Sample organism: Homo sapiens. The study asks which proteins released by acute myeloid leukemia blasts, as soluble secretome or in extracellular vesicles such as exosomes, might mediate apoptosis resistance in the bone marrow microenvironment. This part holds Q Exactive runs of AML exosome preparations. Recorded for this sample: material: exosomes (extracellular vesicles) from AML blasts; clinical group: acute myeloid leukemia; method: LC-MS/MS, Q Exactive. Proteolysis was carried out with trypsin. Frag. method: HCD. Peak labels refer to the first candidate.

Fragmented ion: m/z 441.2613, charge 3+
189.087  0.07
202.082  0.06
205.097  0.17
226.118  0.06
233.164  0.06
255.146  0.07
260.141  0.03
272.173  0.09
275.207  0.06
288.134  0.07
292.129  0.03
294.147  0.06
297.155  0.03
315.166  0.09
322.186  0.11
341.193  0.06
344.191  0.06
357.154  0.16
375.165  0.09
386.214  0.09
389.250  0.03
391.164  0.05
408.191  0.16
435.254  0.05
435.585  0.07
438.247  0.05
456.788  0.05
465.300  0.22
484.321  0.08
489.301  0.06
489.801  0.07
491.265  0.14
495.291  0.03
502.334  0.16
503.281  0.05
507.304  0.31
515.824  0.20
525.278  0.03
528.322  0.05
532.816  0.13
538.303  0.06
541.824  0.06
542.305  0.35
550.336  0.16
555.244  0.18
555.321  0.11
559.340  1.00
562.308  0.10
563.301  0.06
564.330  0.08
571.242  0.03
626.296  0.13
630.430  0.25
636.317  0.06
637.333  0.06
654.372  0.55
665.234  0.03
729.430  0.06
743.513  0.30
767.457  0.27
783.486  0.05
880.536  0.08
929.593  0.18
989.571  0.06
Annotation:
y9^2	559.34
y6	743.51
y5	630.43
y7^2	465.30
y8^2	515.82
y7	929.59
b2	205.10
y9-H2O^2	550.34
y4	502.33
b4-H2O	375.17
y4-H2O	484.32
internal ST	189.09
precursor-NH3^3	435.59
internal TW	288.13
y2	275.21
y7-NH3^2	456.79
precursor-H2O^3	435.25
b3	292.13
y3	389.25
internal TW-CO	260.14
Call: GFSTWLKLNKK 99%
Mods: none | Molecular formula: C63H100N16O15 | Calculated monoisotopic mass: 1320.7554 Da | Intensity explained: 42% | Protein: Moesin (MSN, P26038) | Protein positions: 54-64 | Taxon: Homo sapiens | Neutral mass: 1320.762 Da | Order not fixed by the main ion series: G1-F2